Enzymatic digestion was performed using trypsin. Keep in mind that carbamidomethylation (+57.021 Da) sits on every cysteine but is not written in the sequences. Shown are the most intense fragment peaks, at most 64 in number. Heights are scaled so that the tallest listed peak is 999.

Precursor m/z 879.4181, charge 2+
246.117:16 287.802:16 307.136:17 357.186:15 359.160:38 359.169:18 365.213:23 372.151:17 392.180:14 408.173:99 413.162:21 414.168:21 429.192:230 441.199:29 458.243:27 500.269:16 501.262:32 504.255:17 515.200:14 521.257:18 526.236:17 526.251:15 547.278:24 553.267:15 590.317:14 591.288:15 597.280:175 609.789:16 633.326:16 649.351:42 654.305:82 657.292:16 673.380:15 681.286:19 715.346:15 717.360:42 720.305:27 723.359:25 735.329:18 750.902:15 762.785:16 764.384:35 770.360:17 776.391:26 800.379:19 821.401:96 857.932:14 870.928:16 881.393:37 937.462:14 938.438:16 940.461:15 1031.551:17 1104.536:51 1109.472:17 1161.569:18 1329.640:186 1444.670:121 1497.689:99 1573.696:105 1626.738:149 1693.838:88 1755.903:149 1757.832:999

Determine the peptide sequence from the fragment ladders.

The precursor is at m/z 879.4181, its charge is 2+, and its neutral mass is 1756.822 Da.

y fragments, read from the C-terminus, starting with one water and one proton (19.018):
y ion 408.173: +389.155 = a gap, not read here
y ion 521.257: +113.084 = L/I
y ion 649.351: +128.094 = K
y ion 764.384: +115.033 = D
y ion 821.401: +57.017 = G
y ion 1104.536: +283.135 = a gap, perhaps P + W
y ion 1161.569: +57.033 = G
y ion 1329.640: +168.071 = a gap, perhaps A + P
y ion 1444.670: +115.030 = D
y ion 1573.696: +129.026 = E
Interval from the last y ion to the full peptide (MH+): 184.13 = a gap, perhaps A + L/I

Here is the b series, read from the N-terminus and starting from a proton (1.007):
b ion 429.192: +428.185 = a gap, not read here
b ion 526.251: +97.059 = P
b ion 597.280: +71.029 = A
b ion 654.305: +57.025 = G
b ion 1109.472: +455.167 = a gap, not read here
b ion 1497.689: +388.217 = a gap, not read here
b ion 1626.738: +129.049 = E
Last b -> MH+ - H2O (whole peptide): 113.08 = L/I

b 1497.689 plus y 408.173 differs from the neutral mass plus two protons by 147.03 = M(+15.99)

From these steps alone: <184.13>EDPAG<283.135>GDKLM[Oxidation]EL. Mass does not tell L from I, so L stands for either.

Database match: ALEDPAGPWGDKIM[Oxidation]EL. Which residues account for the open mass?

The gap of 184.13 is AL, calculated 184.121.
The gap of 283.135 is PW, calculated 283.132.
The peptide's calculated mass is 1756.834 Da.

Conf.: firm
Peak labels: 408.173 = y3, 413.162 = internal EDPA, 429.192 = b4, 504.255 = y8 2+, 521.257 = y4, 526.251 = b5, 597.280 = b6, 649.351 = y5, 654.305 = b7, 764.384 = y6, 821.401 = y7, 870.928 = precursor-NH3 2+, 1104.536 = y9, 1109.472 = b11, 1161.569 = y10, 1329.640 = y12, 1444.670 = y13, 1497.689 = b14, 1573.696 = y14, 1626.738 = b15, 1757.832 = precursor